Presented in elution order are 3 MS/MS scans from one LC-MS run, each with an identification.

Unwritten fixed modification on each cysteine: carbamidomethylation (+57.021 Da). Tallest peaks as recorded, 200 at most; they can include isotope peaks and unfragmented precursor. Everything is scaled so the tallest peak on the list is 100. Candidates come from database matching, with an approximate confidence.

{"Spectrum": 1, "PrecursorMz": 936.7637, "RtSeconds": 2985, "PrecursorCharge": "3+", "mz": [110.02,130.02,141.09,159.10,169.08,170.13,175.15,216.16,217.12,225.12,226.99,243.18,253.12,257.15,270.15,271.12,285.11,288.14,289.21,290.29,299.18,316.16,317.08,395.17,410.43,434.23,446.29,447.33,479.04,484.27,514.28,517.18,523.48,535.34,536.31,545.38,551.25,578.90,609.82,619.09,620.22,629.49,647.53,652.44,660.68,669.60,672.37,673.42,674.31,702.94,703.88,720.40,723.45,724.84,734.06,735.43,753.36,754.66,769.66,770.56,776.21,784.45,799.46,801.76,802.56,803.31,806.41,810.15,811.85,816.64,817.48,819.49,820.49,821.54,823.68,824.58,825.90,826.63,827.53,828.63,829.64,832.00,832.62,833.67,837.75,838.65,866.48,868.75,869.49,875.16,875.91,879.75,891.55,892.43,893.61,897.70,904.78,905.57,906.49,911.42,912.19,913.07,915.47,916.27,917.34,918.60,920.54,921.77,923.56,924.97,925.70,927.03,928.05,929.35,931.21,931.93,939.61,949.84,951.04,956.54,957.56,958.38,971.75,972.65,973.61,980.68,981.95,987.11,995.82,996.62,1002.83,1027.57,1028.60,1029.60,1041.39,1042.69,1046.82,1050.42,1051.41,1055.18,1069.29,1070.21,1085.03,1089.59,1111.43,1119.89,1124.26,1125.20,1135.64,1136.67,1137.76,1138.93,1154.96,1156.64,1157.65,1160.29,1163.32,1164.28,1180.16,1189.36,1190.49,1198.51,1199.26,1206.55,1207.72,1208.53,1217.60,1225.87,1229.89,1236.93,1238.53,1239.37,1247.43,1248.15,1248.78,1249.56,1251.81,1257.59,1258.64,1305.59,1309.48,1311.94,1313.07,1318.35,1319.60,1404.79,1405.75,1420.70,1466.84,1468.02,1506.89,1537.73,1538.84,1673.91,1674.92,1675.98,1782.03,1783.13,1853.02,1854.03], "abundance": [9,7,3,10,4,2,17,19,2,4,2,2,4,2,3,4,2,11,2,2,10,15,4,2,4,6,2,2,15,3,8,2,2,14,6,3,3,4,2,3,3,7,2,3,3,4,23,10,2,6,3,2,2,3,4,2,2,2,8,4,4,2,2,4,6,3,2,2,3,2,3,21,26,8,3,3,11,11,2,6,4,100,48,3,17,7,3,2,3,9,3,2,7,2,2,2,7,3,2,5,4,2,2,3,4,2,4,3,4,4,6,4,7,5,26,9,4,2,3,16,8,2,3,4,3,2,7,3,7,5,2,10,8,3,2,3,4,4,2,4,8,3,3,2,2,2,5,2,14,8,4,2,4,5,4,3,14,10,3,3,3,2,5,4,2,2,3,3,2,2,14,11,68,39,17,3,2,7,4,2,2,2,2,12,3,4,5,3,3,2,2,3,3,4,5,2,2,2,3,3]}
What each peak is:
m/z 175.15: y(1) +R
m/z 434.23: y(4) +GSD
m/z 535.34: y(5) +T
m/z 672.37: y(6) +H
m/z 819.49: y(7) +F
m/z 956.54: y(8) +H
m/z 479.04: y(8)^2
m/z 1027.57: y(9) +A
m/z 1156.64: y(10) +E
m/z 1257.59: y(11) +T
m/z 1673.91: y(15)
m/z 837.75: y(15)^2
m/z 1163.32: y(21)^2
m/z 1247.43: y(23)^2 +PA
m/z 832.00: y(23)^3
m/z 875.16: y(24)^3 +E
m/z 316.16: b(2) +WE
m/z 484.27: b(4) +PA
m/z 866.48: b(7) +PER
m/z 923.56: b(8) +G
m/z 1135.64: b(10) +PD
m/z 1206.55: b(11) +A
m/z 652.44: b(12)^2 +P
m/z 891.55: b(16)^2
m/z 1853.02: b(17) +A
m/z 927.03: b(17)^2
m/z 1069.29: b(19)^2 +HF
m/z 299.18: b(2)-17
m/z 288.14: a(2)
m/z 931.21: parent-18^3
m/z 110.02: imm H
m/z 536.31: y(5) iso1
m/z 673.42: y(6) iso1
m/z 957.56: y(8) iso1
m/z 1028.60: y(9) iso1
m/z 1136.67: b(10) iso1
m/z 1157.65: y(10) iso1
m/z 1207.72: b(11) iso1
m/z 1258.64: y(11) iso1
m/z 1674.92: y(15) iso1
m/z 1854.03: b(17) iso1
Peptide call: WEPAPERGPDAPTFTEAHFHTGSDR
Probability: 99%
Alternatives: none found
Modified residues: none; Theoretical neutral mass: 2807.2688 Da; Intensity explained: 43%

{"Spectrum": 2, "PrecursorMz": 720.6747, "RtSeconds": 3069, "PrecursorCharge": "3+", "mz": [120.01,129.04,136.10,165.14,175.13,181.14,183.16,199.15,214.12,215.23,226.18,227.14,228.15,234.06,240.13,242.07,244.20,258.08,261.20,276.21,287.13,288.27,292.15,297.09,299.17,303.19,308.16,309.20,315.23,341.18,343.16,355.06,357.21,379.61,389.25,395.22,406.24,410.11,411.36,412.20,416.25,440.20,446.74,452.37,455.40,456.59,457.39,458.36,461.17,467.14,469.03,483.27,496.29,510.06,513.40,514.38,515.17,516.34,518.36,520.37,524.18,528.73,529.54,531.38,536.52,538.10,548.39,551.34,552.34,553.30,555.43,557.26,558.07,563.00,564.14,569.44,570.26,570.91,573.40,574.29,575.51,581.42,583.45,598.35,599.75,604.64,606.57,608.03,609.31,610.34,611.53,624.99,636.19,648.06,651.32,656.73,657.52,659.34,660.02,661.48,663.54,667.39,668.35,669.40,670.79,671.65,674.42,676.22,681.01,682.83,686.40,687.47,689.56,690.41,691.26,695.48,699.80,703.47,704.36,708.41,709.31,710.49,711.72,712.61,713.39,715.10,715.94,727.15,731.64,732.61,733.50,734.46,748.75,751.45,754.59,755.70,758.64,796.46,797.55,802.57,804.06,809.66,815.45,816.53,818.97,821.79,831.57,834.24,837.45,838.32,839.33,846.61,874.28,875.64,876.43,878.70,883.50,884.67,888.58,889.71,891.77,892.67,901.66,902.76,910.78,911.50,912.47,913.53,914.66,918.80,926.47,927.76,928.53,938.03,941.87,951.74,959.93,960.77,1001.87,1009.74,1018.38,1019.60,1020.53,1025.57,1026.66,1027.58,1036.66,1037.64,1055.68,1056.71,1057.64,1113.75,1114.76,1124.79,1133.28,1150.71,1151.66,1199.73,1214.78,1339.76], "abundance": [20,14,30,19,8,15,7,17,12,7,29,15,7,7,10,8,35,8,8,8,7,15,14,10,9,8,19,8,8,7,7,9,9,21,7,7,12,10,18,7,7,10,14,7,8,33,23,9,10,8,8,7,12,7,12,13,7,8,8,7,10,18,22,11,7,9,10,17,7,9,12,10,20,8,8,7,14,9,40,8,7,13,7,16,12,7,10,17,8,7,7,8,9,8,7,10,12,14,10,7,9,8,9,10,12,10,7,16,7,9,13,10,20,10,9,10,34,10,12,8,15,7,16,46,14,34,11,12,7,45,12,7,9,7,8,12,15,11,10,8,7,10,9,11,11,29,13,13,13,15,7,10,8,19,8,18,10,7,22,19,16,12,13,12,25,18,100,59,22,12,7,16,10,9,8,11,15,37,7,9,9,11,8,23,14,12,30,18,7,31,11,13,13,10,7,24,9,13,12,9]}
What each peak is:
m/z 598.35: y(6)
m/z 758.64: y(7) +C
m/z 815.45: y(8) +G
m/z 912.47: y(9) +P
m/z 1025.57: y(10) +L
m/z 1124.79: y(11) +V
m/z 563.00: y(11)^2
m/z 606.57: y(12)^2 +S
m/z 1339.76: y(14) +AG
m/z 670.79: y(14)^2
m/z 727.15: y(15)^2 +L
m/z 755.70: y(16)^2 +G
m/z 891.77: y(19)^2 +GQS
m/z 308.16: b(2) +FC
m/z 651.32: b(6)
m/z 708.41: b(7) +G
m/z 1036.66: b(11)
m/z 624.99: b(13)^2 +VL
m/z 715.10: parent-18^3
m/z 913.53: y(9) iso1
m/z 1026.66: y(10) iso1
m/z 1037.64: b(11) iso1
Peptide call: FCAGQSGLAGSVLPGCSAHAGR
Probability: 99%
Alternatives: none found
Modified residues: only the fixed ones; Theoretical neutral mass: 2159.0000 Da; Intensity explained: 17%

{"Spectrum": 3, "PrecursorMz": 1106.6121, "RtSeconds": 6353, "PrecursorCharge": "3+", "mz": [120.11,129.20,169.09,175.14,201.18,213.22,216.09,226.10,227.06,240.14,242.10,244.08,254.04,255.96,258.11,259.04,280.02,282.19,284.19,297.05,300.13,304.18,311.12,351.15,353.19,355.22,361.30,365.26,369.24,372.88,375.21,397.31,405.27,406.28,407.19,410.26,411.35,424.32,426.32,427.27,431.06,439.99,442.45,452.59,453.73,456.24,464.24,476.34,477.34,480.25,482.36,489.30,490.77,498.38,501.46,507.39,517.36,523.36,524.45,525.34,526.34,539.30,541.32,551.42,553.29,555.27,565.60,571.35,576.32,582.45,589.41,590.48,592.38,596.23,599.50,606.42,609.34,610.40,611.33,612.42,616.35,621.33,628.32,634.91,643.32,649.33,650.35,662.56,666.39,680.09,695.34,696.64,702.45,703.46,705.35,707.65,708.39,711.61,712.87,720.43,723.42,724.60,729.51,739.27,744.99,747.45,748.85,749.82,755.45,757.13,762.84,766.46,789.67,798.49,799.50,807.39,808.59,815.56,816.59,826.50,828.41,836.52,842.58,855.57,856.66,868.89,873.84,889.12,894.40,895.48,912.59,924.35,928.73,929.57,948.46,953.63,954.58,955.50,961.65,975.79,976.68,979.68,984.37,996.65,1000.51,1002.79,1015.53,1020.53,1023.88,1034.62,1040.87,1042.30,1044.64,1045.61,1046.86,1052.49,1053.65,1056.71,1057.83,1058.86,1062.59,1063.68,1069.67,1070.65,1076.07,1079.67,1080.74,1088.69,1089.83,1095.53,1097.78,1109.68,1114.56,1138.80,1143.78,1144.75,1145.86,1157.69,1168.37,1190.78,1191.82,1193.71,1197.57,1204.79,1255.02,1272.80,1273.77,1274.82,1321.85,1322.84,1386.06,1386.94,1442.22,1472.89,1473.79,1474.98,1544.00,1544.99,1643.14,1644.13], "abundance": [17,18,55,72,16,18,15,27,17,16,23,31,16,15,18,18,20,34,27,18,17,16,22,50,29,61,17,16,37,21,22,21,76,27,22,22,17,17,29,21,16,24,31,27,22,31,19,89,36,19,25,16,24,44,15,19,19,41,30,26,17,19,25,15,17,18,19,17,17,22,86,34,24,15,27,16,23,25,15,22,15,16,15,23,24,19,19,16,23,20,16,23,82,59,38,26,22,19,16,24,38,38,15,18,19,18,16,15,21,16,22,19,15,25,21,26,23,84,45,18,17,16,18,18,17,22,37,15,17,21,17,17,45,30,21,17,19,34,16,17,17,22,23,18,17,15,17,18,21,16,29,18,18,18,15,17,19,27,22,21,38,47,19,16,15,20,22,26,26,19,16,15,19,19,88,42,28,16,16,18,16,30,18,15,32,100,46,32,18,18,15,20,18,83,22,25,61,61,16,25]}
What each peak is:
m/z 175.14: y(1) +R
m/z 304.18: y(2) +E
m/z 405.27: y(3) +T
m/z 476.34: y(4) +A
m/z 589.41: y(5) +L
m/z 702.45: y(6) +L
m/z 815.56: y(7) +L
m/z 928.73: y(8) +L
m/z 1056.71: y(9) +Q
m/z 1143.78: y(10) +S
m/z 1272.80: y(11) +E
m/z 1472.89: y(13) +SL
m/z 1544.00: y(14) +A
m/z 410.26: b(5)
m/z 523.36: b(6) +I
m/z 610.40: b(7) +S
m/z 723.42: b(8) +L
m/z 1321.85: b(14)
m/z 571.35: y(5)-18
m/z 798.49: y(7)-17
m/z 592.38: b(7)-18
m/z 406.28: y(3) iso1
m/z 477.34: y(4) iso1
m/z 590.48: y(5) iso1
m/z 816.59: y(7) iso1
m/z 929.57: y(8) iso1
m/z 1057.83: y(9) iso1
m/z 1144.75: y(10) iso1
m/z 1273.77: y(11) iso1
m/z 1322.84: b(14) iso1
m/z 1473.79: y(13) iso1
m/z 1544.99: y(14) iso1
Peptide call: GLAPAISLPVTAETPEQVASLESQLLLLATER
Probability: 99%
Alternatives: none found
Modified residues: none; Theoretical neutral mass: 3316.8130 Da; Intensity explained: 29%

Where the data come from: The sample was taken from Toxoplasma gondii. Isolated conoid preparation run on 12% Bis-Tris SDS-PAGE, lanes cut into three sections and pooled, in-gel trypsin digestion; 2 h gradient on C18 CSH nanocolumn, Orbitrap Eclipse OT-IT-HCD. Protease: trypsin. Source instrument: Orbitrap Eclipse. Fragment tolerance: 0.5 m/z.